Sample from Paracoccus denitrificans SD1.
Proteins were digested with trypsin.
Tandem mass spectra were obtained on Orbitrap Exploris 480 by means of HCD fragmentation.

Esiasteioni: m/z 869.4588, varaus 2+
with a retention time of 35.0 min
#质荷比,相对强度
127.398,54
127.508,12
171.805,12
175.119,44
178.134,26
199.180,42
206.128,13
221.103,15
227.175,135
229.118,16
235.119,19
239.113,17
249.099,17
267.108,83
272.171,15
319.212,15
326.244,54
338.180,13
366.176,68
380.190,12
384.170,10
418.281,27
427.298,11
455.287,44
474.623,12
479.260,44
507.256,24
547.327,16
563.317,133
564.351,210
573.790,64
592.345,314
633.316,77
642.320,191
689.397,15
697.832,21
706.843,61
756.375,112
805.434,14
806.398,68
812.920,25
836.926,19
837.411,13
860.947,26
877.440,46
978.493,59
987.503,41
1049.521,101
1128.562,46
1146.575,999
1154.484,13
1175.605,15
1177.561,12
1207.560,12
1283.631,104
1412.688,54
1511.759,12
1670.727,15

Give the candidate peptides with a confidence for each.
1. LLVEHPATAGADTSSLR [99%]

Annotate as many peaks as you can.
- 175.119: y1
- 199.180: a2
- 227.175: b2
- 229.118: int VE
- 235.119: int HP
- 239.113: int EH-CO
- 249.099: int EH-H2O
- 267.108: int EH
- 326.244: b3
- 366.176: int VEH
- 455.287: b4
- 479.260: int LVEH
- 563.317: y5
- 564.351: a5
- 573.790: y12++
- 592.345: b5
- 633.316: y13-H2O++
- 642.320: y13++
- 689.397: b6
- 697.832: y14-H2O++
- 706.843: y14++
- 756.375: y15++
- 806.398: y8
- 812.920: y16++
- 860.947: prec-NH3++
- 877.440: y9
- 978.493: y10
- 1049.521: y11
- 1128.562: y12-H2O
- 1146.575: y12
- 1175.605: b12
- 1283.631: y13
- 1412.688: y14

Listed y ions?
y1, y5, y8, y9, y10, y11, y12, y13, y14, y15 and y16.

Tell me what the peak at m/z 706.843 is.
The signal at m/z 706.843 is annotated y14++: the last 14 residues (EHPATAGADTSSLR), charge 2+.

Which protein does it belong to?
AMP-dependent synthetase and ligase (Pden_4820, A1BBI7), residues 275 to 291.

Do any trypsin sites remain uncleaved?
Count: 0.